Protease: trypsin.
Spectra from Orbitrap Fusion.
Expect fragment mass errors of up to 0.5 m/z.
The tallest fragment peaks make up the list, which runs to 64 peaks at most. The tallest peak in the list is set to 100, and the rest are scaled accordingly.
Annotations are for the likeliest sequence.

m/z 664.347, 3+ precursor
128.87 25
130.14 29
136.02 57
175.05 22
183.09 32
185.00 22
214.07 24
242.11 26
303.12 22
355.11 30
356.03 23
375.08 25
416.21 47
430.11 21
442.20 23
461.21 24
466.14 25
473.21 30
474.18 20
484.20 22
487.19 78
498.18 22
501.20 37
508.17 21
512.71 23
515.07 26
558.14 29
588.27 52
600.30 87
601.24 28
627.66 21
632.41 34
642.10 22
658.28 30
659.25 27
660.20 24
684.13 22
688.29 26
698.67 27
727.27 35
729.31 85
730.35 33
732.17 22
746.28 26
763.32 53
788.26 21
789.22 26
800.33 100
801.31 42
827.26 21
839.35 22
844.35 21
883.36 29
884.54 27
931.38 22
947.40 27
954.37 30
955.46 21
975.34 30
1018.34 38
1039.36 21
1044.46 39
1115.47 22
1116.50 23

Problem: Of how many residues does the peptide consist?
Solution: 18 amino acid residues.

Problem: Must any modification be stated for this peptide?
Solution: Yes, namely oxidation on M10.

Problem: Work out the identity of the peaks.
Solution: 175.05 is y1, 303.12 is y3, 416.21 is y4, 487.19 is y5, 600.30 is y6, 729.31 is y7, 800.33 is y8, 947.40 is y9, 1018.34 is y10, 242.11 is b2, 763.32 is b6, 1044.46 is b9, 788.26 is b14²⁺, 746.28 is b6-NH3, 214.07 is a2 or y2-H2O, 658.28 is precursor-H2O³⁺, 136.02 is imm Y, 601.24 is y6+i, 730.35 is y7+i, 801.31 is y8+i

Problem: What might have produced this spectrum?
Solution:
1. LKDNYEPIAM[Oxidation]AELAIAGR, near certain

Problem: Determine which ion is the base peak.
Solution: Ion: y8. m/z: 800.33. Corresponds to the last 8 residues (AELAIAGR), charge 1+.

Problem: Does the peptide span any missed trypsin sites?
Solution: missed=1; after K2.

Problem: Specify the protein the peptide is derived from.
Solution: DUF6603 domain-containing protein (Tery_1092, Q116W6), residues 656 to 673.

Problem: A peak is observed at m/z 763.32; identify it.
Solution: At m/z 763.32: b6, corresponding to the first 6 residues (LKDNYE), charge 1+.